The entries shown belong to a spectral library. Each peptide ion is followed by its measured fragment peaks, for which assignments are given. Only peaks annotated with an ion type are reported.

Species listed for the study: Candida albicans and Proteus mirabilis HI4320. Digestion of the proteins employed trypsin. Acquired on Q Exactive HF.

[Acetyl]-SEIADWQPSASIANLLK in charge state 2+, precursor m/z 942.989
129.102  13.07 (y1-H2O+)
130.050  22.49 (b1+)
130.086  10.20 (y1-NH3+)
147.112  12.21 (y1+)
159.091  33.98 (W immonium)
183.113  7.03 (internal-SI-H2O)
185.128  7.54 (internal-IA)
200.138  27.03 (internal-NL-CO)
201.123  7.54 (internal-SI)
215.138  6.11 (internal-EI-CO)
228.133  9.17 (internal-NL)
238.118  9.56 (internal-PSA-H2O)
241.081  77.59 (b2-H2O+)
243.132  6.23 (internal-EI)
256.130  9.76 (internal-PSA)
259.092  46.02 (b2+)
260.197  9.34 (y2+)
299.170  13.13 (internal-IAN)
300.154  26.00 (internal-IAD)
343.162  14.34 (internal-PSAS)
344.182  31.05 (a3+)
354.168  5.62 (b3-H2O+)
372.176  100.00 (b3+)
443.213  28.88 (b4+)
487.323  13.26 (y4+)
540.225  6.96 (b5-H2O+)
558.358  14.15 (y5+)
744.315  7.09 (b6+)
1013.599  60.45 (y10+)
1124.631  9.50 (y11-NH3+)
Confidence: confident, 99%

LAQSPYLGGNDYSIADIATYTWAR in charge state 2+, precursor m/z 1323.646
136.076  46.56 (Y immonium)
157.098  10.03 (internal-SP-CO)
157.134  21.04 (a2+)
159.092  9.35 (W immonium)
175.119  39.28 (y1+)
185.093  17.96 (internal-SP)
185.129  23.77 (b2+)
198.087  22.55 (internal-QS-H2O)
200.103  13.33 (internal-AQ)
216.098  28.54 (internal-QS)
233.129  69.92 (internal-PY-CO)
246.156  21.90 (y2+)
261.124  73.73 (internal-PY)
269.124  9.57 (internal-AQS-H2O)
287.136  17.68 (internal-AQS)
313.187  33.96 (b3+)
330.146  10.47 (internal-SPY-H2O)
348.155  42.77 (internal-SPY)
374.209  56.05 (internal-PYL)
382.207  11.74 (b4-H2O+)
400.217  25.85 (b4+)
431.232  11.36 (internal-PYLG)
432.241  25.95 (y3+)
533.284  53.52 (y4+)
642.323  13.73 (b6-H2O+)
660.334  12.19 (b6+)
696.348  33.13 (y5+)
797.392  40.97 (y6+)
868.432  71.44 (y7+)
981.515  100.00 (y8+)
1096.545  34.35 (y9+)
1167.577  62.99 (y10+)
1280.667  25.83 (y11+)
1367.700  38.55 (y12+)
1530.765  37.89 (y13+)
1645.779  16.32 (y14+)
1759.813  12.93 (y15+)
1816.876  22.75 (y16+)
1856.851  11.82 (y17-NH3+)
1873.882  64.31 (y17+)
1986.937  15.95 (y18+)
2247.082  14.37 (y20+)
Confidence: confident, 99%

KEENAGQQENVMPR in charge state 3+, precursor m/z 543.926
129.066  24.37 (internal-AG)
158.092  16.67 (y1-NH3+)
175.119  74.67 (y1+)
186.087  27.38 (internal-NA)
186.124  26.18 (internal-NV-CO)
214.119  22.27 (internal-NV)
240.098  20.26 (internal-QE-H2O)
240.134  17.67 (b2-H2O+)
255.145  64.61 (y2-NH3+)
258.109  11.28 (internal-QE)
258.144  11.13 (b2+)
272.171  100.00 (y2+)
386.183  11.00 (y3-NH3+)
387.185  15.53 (b3+)
403.211  72.62 (y3+)
484.203  23.85 (b4-NH3+)
501.230  29.41 (b4+)
502.283  44.29 (y4+)
555.243  12.03 (b5-NH3+)
572.268  25.17 (b5+)
599.298  12.81 (y5-NH3+)
612.262  17.09 (b6-NH3+)
616.323  88.20 (y5+)
629.287  26.96 (b6+)
745.362  35.02 (y6+)
757.350  18.06 (b7+)
856.401  19.33 (y7-NH3+)
873.429  16.60 (y7+)
Confidence: confident, 99%

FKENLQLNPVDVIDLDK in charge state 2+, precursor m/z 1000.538
120.081  29.71 (F immonium)
129.102  100.00 (y1-H2O+)
130.087  21.15 (y1-NH3+)
147.113  27.12 (y1+)
262.140  30.03 (y2+)
276.171  27.29 (b2+)
312.156  37.16 (internal-PVD)
339.167  16.74 (internal-ENL-H2O)
356.194  8.69 (internal-NLQ)
357.176  14.75 (internal-ENL)
375.224  29.54 (y3+)
387.202  11.11 (b3-H2O+)
405.215  15.37 (b3+)
411.224  26.64 (internal-PVDV)
426.196  20.61 (internal-NPVD)
490.252  44.02 (y4+)
502.231  12.14 (b4-NH3+)
524.308  9.88 (internal-PVDVI)
603.334  29.03 (y5+)
604.346  15.86 (a5+)
632.338  13.65 (b5+)
639.336  24.10 (internal-PVDVID)
702.404  18.79 (y6+)
817.422  11.10 (y7+)
987.533  14.73 (b8+)
1013.541  24.90 (y9+)
1127.591  17.55 (y10+)
Confidence: confident, 99%

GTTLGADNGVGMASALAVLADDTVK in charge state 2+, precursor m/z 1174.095
129.102  15.55 (y1-H2O+)
130.086  10.49 (y1-NH3+)
141.066  9.83 (b2-H2O+)
147.113  21.00 (y1+)
171.112  15.53 (internal-LG)
187.144  17.94 (internal-TL-CO)
197.128  14.15 (internal-TL-H2O)
215.139  16.61 (internal-TL)
242.113  82.23 (b3-H2O+)
244.092  18.10 (internal-GAD)
246.180  13.55 (y2+)
254.149  9.73 (internal-TLG-H2O)
260.124  17.85 (b3+)
272.160  15.69 (internal-TLG)
284.197  10.28 (internal-LAV)
287.097  10.02 (internal-DNG)
332.109  9.52 (internal-DDT)
343.197  16.76 (internal-TLGA)
347.229  26.12 (y3+)
355.196  12.76 (b4-H2O+)
357.176  17.91 (internal-LGAD)
403.144  9.42 (internal-ADDT)
462.256  40.45 (y4+)
483.253  15.82 (b6-H2O+)
577.284  45.95 (y5+)
598.286  9.59 (b7-H2O+)
648.319  76.42 (y6+)
761.403  100.00 (y7+)
770.331  20.14 (b9-NH3+)
860.473  41.19 (y8+)
869.405  9.34 (b10-NH3+)
931.511  44.75 (y9+)
1044.591  27.59 (y10+)
1115.633  22.25 (y11+)
1202.663  31.49 (y12+)
1273.699  39.62 (y13+)
1404.735  10.29 (y14+)
1461.757  56.40 (y15+)
Confidence: confident, 99%

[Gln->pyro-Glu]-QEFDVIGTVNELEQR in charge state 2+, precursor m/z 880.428
120.081  95.26 (F immonium)
175.119  50.05 (y1+)
263.103  84.03 (internal-FD)
286.152  10.90 (y2-NH3+)
303.179  16.09 (y2+)
388.150  32.50 (b3+)
432.220  13.09 (y3+)
503.179  100.00 (b4+)
545.302  12.32 (y4+)
602.242  13.32 (b5+)
788.389  25.98 (y6+)
1045.526  82.42 (y9+)
1158.615  26.64 (y10+)
Confidence: confident, 99%